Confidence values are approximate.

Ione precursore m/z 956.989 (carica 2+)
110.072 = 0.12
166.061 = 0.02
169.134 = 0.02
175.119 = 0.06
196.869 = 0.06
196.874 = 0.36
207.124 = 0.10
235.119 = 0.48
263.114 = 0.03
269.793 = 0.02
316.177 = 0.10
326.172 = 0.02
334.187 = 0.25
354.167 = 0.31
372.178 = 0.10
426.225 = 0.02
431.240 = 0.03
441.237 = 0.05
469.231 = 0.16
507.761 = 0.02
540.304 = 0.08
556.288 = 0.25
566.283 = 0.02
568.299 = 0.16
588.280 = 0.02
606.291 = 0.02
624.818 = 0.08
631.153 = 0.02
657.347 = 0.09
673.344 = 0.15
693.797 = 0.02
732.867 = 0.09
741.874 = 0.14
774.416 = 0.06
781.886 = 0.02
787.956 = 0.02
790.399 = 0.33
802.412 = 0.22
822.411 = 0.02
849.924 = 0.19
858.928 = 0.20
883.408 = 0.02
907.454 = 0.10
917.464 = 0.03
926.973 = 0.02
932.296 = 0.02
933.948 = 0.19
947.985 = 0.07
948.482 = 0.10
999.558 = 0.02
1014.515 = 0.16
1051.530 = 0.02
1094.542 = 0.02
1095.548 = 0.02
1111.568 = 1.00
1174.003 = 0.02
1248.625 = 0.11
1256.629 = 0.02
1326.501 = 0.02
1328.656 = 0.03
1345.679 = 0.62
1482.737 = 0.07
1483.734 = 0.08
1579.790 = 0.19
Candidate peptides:
- VPHPHPHPPPYPHFTR - 99%
Modifications: none; Calculated monoisotopic mass: 1911.9645 Da; Share of listed intensity explained: 82%; Bond coverage: 11 of 15; Protein: Scaffold attachment factor B2 (SAFB2, Q14151); Protein positions: 936-951; Species: Homo sapiens; Observed mass: 1911.963 Da; Order not shown by the fragments: P10-Y11, P12-T15
Identified fragments: immonium H = 110.072, a2 = 169.134, y1 = 175.119, int. PH-CO = 207.124, int. PH = 235.119, b3-H2O = 316.177, b3 = 334.187, int. HPH = 372.178, b4 = 431.240, int. PHPH = 469.231, y8^2+ = 507.761, a5 = 540.304, y9^2+ = 556.288, int. PHPHP = 566.283, b5 = 568.299, y10^2+ = 624.818, y5 = 657.347, y11^2+ = 673.344, y12-H2O^2+ = 732.867, y12^2+ = 741.874, a7 = 774.416, y13-NH3^2+ = 781.886, y13^2+ = 790.399, b7 = 802.412, y14-H2O^2+ = 849.924, y14^2+ = 858.928, y15^2+ = 907.454, y7 = 917.464, p-H2O^2+ = 947.985, p-NH3^2+ = 948.482, y8 = 1014.515, y9-NH3 = 1094.542, y9 = 1111.568, y10 = 1248.625, b11 = 1256.629, y11-NH3 = 1328.656, y11 = 1345.679, y12 = 1482.737, y12 13C = 1483.734, y13 = 1579.790

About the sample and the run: The origin of the sample is Homo sapiens. Sample conditions: strain: HEK293; material: cells; fraction: 08. Digestion enzyme: trypsin. MS2 fragmentation method: HCD.